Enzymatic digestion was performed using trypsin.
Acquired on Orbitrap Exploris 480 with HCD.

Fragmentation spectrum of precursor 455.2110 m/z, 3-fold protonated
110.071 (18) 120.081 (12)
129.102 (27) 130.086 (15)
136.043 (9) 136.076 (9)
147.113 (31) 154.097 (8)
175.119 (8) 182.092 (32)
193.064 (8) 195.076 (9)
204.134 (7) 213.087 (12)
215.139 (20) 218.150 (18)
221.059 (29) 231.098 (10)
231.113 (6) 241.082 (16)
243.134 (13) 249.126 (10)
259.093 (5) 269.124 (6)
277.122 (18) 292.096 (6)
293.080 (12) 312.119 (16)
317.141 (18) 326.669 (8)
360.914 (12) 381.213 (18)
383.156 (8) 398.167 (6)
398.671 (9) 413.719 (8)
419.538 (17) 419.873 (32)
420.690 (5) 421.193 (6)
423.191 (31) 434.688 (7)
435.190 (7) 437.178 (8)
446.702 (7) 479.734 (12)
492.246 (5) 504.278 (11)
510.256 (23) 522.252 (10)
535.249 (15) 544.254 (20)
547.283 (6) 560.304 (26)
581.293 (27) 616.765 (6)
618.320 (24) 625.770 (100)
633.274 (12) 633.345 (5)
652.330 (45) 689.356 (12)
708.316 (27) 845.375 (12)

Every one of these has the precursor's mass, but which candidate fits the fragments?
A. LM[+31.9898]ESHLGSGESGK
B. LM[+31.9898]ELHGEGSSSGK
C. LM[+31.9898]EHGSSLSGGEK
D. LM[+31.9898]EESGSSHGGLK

Best fit: B

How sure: 90%
What each peak is:
imm. H 110.071
y1-H2O 129.102
y1-NH3 130.086
y1 147.113
y2 204.134
a2 249.126
b2 277.122
y9 2+ 423.191
y10 2+ 479.734
y6 522.252
y11-H2O 2+ 535.249
y11 2+ 544.254
y12-H2O 2+ 616.765
y12 2+ 625.770
y8 708.316
y9 845.375